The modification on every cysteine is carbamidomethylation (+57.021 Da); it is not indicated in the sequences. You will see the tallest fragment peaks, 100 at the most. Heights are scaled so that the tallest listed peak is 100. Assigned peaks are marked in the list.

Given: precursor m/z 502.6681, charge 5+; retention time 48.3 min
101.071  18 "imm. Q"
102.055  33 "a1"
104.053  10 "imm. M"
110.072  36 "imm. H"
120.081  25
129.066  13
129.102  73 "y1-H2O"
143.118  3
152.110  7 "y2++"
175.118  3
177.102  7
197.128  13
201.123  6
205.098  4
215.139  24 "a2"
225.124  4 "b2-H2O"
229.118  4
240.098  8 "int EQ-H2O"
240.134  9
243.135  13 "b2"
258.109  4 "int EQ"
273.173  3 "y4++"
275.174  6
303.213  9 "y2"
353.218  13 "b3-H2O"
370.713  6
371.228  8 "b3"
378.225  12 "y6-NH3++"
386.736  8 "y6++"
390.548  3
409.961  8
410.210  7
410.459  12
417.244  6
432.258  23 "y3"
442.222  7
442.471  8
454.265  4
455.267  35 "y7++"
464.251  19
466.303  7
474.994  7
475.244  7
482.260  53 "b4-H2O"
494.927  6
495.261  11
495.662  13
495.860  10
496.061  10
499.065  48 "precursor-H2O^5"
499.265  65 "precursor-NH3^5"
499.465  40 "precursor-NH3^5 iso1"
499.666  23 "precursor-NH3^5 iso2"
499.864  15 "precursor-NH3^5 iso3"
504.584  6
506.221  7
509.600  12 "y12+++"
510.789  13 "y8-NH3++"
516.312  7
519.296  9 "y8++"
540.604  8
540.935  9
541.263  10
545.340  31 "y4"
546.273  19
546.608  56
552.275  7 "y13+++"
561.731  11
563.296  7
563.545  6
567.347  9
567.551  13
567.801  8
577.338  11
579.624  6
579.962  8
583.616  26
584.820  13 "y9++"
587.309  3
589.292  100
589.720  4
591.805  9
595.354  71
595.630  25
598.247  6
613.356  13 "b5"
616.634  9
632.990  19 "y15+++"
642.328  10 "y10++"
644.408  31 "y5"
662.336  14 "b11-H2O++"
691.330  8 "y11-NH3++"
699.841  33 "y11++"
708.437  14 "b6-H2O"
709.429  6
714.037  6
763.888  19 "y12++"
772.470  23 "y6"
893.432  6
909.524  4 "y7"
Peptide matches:
* ELKELLEQKDDMQHQVLERK, probability 99%
Elemental formula: C107H181N31O36S
Calculated mass: 2508.3006 Da
Explained intensity: 54%
Protein: Dedicator of cytokinesis protein 2 (DOCK2, Q92608)
Protein positions: 864-883

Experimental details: Species sampled: Homo sapiens. Sample details: extract: whole proteome; method: triplex SILAC (light/medium/heavy), basic reversed-phase fractionation, Q Exactive; silac mix: light DMSO, medium lenalidomide 1 uM, heavy lenalidomide 10 uM; fraction: 02. The proteins were cleaved with trypsin. Peptides were fragmented with HCD.